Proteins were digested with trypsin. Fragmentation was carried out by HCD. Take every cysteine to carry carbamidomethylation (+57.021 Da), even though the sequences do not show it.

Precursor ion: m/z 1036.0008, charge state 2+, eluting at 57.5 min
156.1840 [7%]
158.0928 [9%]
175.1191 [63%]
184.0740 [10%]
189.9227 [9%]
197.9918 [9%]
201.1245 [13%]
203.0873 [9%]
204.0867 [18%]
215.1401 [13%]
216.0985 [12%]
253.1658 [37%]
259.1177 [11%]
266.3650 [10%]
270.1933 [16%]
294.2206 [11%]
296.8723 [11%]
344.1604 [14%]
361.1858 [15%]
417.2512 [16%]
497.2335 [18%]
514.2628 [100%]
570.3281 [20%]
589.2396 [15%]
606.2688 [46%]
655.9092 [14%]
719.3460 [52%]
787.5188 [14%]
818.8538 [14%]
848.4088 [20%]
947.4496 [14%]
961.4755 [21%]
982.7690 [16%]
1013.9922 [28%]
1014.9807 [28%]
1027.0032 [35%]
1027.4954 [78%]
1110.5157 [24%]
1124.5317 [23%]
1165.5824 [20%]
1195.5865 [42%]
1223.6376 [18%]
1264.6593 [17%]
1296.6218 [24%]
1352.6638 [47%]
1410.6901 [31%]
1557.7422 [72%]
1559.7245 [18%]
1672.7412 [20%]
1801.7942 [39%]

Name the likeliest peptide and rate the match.
LREDFNTAYLELGGMGER 0.99

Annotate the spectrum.
y1 175.12; y3 361.19; y6 606.27; y7 719.35; y8 848.41; y9 961.48; y10 1124.53; y11 1195.59; y12 1296.62; y13 1410.69; y14 1557.74; y15 1672.74; y16 1801.79; b2 270.19; b4 514.26; b8 947.45; b9 1110.52; b11 1352.66; y1-17 158.09; y3-17 344.16; y6-17 589.24; b2-17 253.17; b4-17 497.23; parent-18^2 1027.00; parent-17^2 1027.50; internal-NT 216.10